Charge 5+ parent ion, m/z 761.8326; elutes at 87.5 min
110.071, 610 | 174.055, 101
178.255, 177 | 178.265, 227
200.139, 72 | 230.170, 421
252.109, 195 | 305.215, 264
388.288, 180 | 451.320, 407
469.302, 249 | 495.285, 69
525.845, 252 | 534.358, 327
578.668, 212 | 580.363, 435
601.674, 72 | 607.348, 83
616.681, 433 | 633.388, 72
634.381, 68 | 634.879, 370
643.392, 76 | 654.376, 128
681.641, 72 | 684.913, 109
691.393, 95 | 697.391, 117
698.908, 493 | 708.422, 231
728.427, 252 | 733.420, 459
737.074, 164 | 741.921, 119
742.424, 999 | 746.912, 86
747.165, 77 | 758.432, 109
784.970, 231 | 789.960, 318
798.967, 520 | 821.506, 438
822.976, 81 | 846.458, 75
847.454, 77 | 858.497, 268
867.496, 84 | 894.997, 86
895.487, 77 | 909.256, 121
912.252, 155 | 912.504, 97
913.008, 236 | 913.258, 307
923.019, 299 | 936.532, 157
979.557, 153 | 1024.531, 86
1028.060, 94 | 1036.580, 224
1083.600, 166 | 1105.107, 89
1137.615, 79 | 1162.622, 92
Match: [TMTpro]-AK[TMTpro]ELW[Dioxidation]QSIHNLEAEK[TMTpro]FDLQEK[TMTpro] [0.90]
Elemental formula: C147[13C]28H278N34[15N]8O50 | Intensity explained: 68% | Bond coverage: 17 of 20 | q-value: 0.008 | Protein match: Troponin T, cardiac muscle (Tnnt2, P50752) | Residues: 246-266 | Order not shown by the fragments: A1-E3, E14-K15
Matched peaks:
* 110.071 = Imm-H
* 252.109 = int(HN)
* 305.215 = tag ion
* 451.320 = y(1)
* 469.302 = b(3)++
* 525.845 = b(4)++
* 578.668 = b(9)+++
* 580.363 = y(2)
* 616.681 = b(10)+++
* 633.388 = int(AEK[TMTpro])
* 634.879 = b(5)++
* 654.376 = b(11)+++
* 691.393 = y(12)+++
* 697.391 = b(12)+++
* 698.908 = b(6)++
* 708.422 = y(3)
* 733.420 = b(7)-H2O++
* 737.074 = y(13)+++
* 742.424 = b(7)++
* 758.432 = parent-NH3^5
* 789.960 = b(8)-H2O++
* 798.967 = b(8)++
* 821.506 = y(4)
* 822.976 = y(8)++
* 858.497 = y(9)++
* 867.496 = b(9)++
* 923.019 = y(10)++
* 936.532 = y(5)
* 979.557 = y(11)++
* 1028.060 = y(12)-NH3++
* 1036.580 = y(12)++
* 1083.600 = y(6)
* 1105.107 = y(13)++

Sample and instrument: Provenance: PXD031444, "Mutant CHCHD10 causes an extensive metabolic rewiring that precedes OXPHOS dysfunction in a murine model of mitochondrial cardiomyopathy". The analysed material came from Mus musculus. The sample: material: heart. Peptides were generated by digestion with trypsin. Instrument used: Orbitrap Fusion Lumos. Fragmentation used: HCD.